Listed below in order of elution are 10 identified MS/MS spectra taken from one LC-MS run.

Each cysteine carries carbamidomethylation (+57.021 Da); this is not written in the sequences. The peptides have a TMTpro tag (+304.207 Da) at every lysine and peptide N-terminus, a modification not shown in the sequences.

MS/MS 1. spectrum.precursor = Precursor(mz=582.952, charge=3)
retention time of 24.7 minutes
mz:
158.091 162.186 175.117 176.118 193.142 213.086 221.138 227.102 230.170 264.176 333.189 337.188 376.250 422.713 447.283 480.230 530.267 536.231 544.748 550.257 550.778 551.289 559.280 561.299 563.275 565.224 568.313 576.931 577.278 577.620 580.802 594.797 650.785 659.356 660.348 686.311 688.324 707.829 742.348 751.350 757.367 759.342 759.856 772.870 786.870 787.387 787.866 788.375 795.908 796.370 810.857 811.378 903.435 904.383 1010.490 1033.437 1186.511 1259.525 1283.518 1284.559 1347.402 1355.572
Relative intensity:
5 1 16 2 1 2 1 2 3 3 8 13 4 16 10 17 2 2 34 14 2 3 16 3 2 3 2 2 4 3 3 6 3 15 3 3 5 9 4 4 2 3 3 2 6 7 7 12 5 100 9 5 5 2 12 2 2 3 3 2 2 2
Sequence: AAPDEDREPESAR (99%)
Calculated mass: 1745.8505 Da
Peak identities: 544.748 -> y9^2, 480.230 -> y8^2, 422.713 -> y7^2, 559.280 -> y5, 175.117 -> y1, 659.356 -> b4, 447.283 -> b2, 707.829 -> b10^2, 333.189 -> y3, 786.870 -> b12^2, 594.797 -> b8^2, 158.091 -> y1-NH3, 688.324 -> y6, 903.435 -> b6, 577.278 -> prec-NH3^3, 376.250 -> b1, 751.350 -> b11^2, 742.348 -> b11-H2O^2, 1283.518 -> y11-NH3, 686.311 -> y12^2, 650.785 -> y11^2, 536.231 -> y9-NH3^2, 530.267 -> b7^2, 1186.511 -> y10-NH3, 227.102 -> internal EP, 213.086 -> internal PD

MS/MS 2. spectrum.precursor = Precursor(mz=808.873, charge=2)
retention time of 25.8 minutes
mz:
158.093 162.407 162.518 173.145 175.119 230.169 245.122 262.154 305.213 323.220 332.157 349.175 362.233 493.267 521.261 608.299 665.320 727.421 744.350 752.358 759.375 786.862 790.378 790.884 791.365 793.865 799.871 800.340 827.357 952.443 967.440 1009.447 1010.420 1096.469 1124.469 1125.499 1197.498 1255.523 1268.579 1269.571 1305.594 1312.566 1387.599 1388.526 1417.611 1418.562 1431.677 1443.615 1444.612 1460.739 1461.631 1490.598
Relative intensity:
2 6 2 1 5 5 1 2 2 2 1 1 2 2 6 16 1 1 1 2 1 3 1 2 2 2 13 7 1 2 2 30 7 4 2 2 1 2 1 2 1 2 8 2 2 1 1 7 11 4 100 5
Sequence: GMDGSTNETASSR (99%)
Calculated mass: 1615.7433 Da
Peak identities: 1009.447 -> y10, 608.299 -> b3, 799.871 -> prec-H2O^2, 521.261 -> y5, 175.119 -> y1, 1096.469 -> b8, 362.233 -> b1, 1124.469 -> y11, 1255.523 -> y12, 967.440 -> b7, 493.267 -> b2, 158.093 -> y1-NH3, 262.154 -> y2, 752.358 -> b5, 305.213 -> tag ion, 952.443 -> y9, 665.320 -> b4, 349.175 -> y3, 245.122 -> y2-NH3, 1268.579 -> b10, 332.157 -> y3-NH3

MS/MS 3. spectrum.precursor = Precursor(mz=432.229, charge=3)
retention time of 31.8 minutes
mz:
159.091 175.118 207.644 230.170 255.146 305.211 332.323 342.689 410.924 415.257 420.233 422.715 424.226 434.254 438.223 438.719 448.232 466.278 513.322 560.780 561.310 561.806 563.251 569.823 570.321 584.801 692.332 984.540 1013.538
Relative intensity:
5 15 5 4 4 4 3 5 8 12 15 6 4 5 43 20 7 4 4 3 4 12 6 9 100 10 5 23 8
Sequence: DGRVDSWR (95%)
Calculated mass: 1293.6750 Da
Peak identities: 438.223 -> y7^2, 420.233 -> b1, 175.118 -> y1, 448.232 -> y3, 563.251 -> y4, 159.091 -> immonium W, 305.211 -> tag ion, 424.226 -> b5^2, 560.780 -> b7^2

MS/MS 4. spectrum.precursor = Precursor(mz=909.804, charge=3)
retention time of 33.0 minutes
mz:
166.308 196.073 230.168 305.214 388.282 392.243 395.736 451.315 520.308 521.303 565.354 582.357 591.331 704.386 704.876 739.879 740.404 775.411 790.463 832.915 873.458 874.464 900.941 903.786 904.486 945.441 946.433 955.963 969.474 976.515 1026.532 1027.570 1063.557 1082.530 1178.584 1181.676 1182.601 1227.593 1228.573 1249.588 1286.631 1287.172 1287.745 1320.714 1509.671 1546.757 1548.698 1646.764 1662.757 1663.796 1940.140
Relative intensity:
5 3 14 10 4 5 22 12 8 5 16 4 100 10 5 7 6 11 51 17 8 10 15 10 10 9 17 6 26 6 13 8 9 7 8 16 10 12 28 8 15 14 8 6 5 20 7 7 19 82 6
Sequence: KAEEDPEAADSGEPQNK (90%)
Calculated mass: 2726.4181 Da
Peak identities: 591.331 -> b5^2, 790.463 -> y4, 969.474 -> b13^2, 395.736 -> y4^2, 1546.757 -> y12, 832.915 -> b10^2, 565.354 -> y2, 451.315 -> y1, 775.411 -> b9^2, 305.214 -> tag ion, 704.386 -> b7^2, 903.786 -> prec-H2O^3, 1063.557 -> y7, 1178.584 -> y8, 976.515 -> y6

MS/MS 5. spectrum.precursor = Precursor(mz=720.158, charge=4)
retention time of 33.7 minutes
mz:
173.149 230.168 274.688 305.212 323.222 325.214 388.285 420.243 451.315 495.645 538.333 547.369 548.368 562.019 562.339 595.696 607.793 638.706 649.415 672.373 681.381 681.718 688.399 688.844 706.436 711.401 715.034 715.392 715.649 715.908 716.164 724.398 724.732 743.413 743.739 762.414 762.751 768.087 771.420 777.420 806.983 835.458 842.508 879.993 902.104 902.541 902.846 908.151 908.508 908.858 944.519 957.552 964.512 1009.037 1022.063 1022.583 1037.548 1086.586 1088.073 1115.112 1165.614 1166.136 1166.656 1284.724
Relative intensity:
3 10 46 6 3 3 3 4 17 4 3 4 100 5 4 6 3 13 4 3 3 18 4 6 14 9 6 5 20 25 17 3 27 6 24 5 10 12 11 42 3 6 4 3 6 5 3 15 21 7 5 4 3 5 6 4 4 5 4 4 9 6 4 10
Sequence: DKKAEGAATEEEGTPK (99%)
Calculated mass: 2876.6237 Da
Peak identities: 548.368 -> y2, 274.688 -> y2^2, 777.420 -> b14^3, 724.732 -> b12^3, 715.908 -> prec-NH3^4, 743.739 -> b13^3, 715.649 -> prec-H2O^4, 681.718 -> b11^3, 451.315 -> y1, 716.164 -> prec-NH3^4+i, 706.436 -> y4, 638.706 -> b10^3, 1165.614 -> b14^2, 1022.063 -> b11^2, 595.696 -> b9^3, 305.212 -> tag ion, 688.844 -> y11-NH3^2, 562.019 -> b8^3, 1086.586 -> b12^2, 1115.112 -> b13^2, 649.415 -> y3, 420.243 -> b1, 495.645 -> b5^3, 957.552 -> b10^2, 842.508 -> b8^2, 538.333 -> b7^3, 964.512 -> y6, 806.983 -> b7^2, 325.214 -> y3^2

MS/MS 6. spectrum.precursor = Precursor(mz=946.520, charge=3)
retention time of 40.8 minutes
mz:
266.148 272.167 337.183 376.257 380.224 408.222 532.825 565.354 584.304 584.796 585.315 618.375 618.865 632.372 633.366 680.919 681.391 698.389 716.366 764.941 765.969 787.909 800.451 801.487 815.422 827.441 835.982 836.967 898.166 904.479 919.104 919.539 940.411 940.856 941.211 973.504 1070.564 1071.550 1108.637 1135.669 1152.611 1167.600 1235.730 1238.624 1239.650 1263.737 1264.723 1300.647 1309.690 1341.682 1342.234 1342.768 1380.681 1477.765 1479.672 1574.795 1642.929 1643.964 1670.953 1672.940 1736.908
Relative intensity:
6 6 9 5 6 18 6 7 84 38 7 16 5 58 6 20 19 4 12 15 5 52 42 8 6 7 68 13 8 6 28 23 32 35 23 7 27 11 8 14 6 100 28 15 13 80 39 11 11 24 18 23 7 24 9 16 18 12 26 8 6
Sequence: AAPRPAPVAQPPAAAPPSAVGSSAAAPR (90%)
Calculated mass: 2836.5632 Da
Peak identities: 1167.600 -> y13, 584.304 -> y13^2, 1263.737 -> b10, 835.982 -> b15^2, 632.372 -> b10^2, 787.909 -> y18^2, 800.451 -> b14^2, 940.856 -> prec-NH3^3, 1070.564 -> y12, 1670.953 -> b15, 1477.765 -> y17, 1342.768 -> b11-H2O, 408.222 -> y9^2, 1574.795 -> y18, 1238.624 -> y14, 764.941 -> b13^2, 1135.669 -> b9, 1239.650 -> b25-NH3^2, 716.366 -> y8, 1309.690 -> y15, 337.183 -> internal PPAA, 973.504 -> y11, 266.148 -> internal PAP, 815.422 -> y9, 532.825 -> b8^2, 272.167 -> y2

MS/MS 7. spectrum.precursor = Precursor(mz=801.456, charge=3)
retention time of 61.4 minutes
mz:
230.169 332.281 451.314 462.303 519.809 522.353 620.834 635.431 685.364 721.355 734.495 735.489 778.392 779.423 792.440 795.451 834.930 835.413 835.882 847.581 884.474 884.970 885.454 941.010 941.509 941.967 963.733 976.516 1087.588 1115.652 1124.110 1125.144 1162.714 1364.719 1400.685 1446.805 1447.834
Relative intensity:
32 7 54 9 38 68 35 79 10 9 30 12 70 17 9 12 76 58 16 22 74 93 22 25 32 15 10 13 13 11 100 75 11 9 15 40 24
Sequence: WKDSDEADLVLAK (99%)
Calculated mass: 2401.3675 Da
Peak identities: 884.970 -> b10^2+i, 635.431 -> y3, 834.930 -> b9^2, 884.474 -> b10^2, 778.392 -> b8^2, 522.353 -> y2, 451.314 -> y1, 519.809 -> b3^2, 620.834 -> b5^2, 941.509 -> b11^2+i, 734.495 -> y4, 941.010 -> b11^2, 847.581 -> y5, 976.516 -> b12^2, 795.451 -> prec-H2O^3, 1162.714 -> y8, 685.364 -> b6^2, 462.303 -> b2^2, 1364.719 -> y10

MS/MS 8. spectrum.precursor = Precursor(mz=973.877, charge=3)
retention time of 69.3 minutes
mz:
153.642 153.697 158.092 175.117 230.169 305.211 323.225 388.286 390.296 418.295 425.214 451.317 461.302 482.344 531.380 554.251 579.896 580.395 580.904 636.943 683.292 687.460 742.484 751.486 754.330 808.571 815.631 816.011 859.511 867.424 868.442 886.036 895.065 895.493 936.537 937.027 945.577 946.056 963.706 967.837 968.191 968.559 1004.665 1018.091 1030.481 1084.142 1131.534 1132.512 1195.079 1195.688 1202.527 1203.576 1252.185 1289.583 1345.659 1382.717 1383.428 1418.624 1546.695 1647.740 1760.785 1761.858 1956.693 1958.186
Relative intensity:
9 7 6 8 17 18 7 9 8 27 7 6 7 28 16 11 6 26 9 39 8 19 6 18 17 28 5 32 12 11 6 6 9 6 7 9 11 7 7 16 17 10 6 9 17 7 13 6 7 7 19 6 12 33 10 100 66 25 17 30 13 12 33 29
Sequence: IIKPVLTQESATYIAEEYSR (99%)
Calculated mass: 2918.6250 Da
Peak identities: 636.943 -> b6^2, 1289.583 -> y11, 816.011 -> b9^2, 1647.740 -> y14, 482.344 -> b3^2, 418.295 -> b1, 580.395 -> b5^2, 1418.624 -> y12, 687.460 -> b7^2, 751.486 -> b8^2, 305.211 -> tag ion, 968.191 -> prec-NH3^3, 754.330 -> y6, 1546.695 -> y13, 1030.481 -> y8, 531.380 -> b2, 1131.534 -> y9, 945.577 -> b12^2, 554.251 -> y4, 867.424 -> y7, 895.065 -> b11^2, 1018.091 -> b13-H2O^2, 175.117 -> y1, 683.292 -> y5, 390.296 -> a1, 425.214 -> y3, 742.484 -> b8-H2O^2, 886.036 -> b11-H2O^2, 158.092 -> y1-NH3

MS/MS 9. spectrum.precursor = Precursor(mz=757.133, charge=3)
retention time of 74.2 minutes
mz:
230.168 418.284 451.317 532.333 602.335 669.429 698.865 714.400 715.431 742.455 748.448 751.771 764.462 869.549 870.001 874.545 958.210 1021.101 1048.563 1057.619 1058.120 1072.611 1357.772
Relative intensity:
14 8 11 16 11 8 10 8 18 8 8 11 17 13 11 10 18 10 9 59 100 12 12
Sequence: NIPIPTLKDFAK (90%)
Calculated mass: 2268.4027 Da
Peak identities: 764.462 -> y8^2, 532.333 -> b2, 869.549 -> y10^2, 451.317 -> y1, 874.545 -> b10^2, 669.429 -> y3

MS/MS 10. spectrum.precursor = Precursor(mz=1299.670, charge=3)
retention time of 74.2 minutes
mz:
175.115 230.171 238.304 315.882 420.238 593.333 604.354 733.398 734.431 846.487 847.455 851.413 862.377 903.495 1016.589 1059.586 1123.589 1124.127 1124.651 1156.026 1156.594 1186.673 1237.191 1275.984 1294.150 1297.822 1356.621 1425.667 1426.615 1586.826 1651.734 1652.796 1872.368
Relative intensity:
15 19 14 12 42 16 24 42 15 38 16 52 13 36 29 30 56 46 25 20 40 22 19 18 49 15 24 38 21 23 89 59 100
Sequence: DLAEIGIAVGNNDVKQPEGTGMIDEEFTVAR (90%)
Calculated mass: 3896.0123 Da
Peak identities: 1651.734 -> y15, 1652.796 -> b26^2, 851.413 -> y7, 420.238 -> b1, 733.398 -> b4, 1425.667 -> y13, 846.487 -> b5, 903.495 -> b6, 1059.586 -> b15^2, 1016.589 -> b7, 604.354 -> b3, 1586.826 -> b13, 1186.673 -> b9, 593.333 -> y5, 175.115 -> y1

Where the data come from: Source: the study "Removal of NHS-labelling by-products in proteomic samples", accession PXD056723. The study's record names Homo sapiens and Bos taurus. The study develops a post-labelling treatment to reverse over-labelling of serine, threonine and tyrosine residues by NHS-ester isobaric (TMT) reagents, aiming to improve identification and quantitation. A BSA/casein digest was treated with methanol, ammonium hydroxide, hydroxylamine or methylamine, and TMTpro-labelled Expi293 human cell peptides were quenched with Tris, hydroxylamine or methylamine, then pooled and phospho-enriched to test compatibility with phosphopeptides. Tryptic digests labelled with TMTpro, quenched/treated with Tris, hydroxylamine or methylamine (or methanol, ammonium hydroxide for protein mix, 3 h); channels pooled and phosphopeptides enriched with magnetic Zr IMAC beads; LC-MS/MS on Orbitrap Ascend. Recorded for this sample: strain: Expi293; material: cell line tryptic peptides; treatment: Tris quench. Digestion enzyme: trypsin. Measured on Orbitrap Ascend (HCD).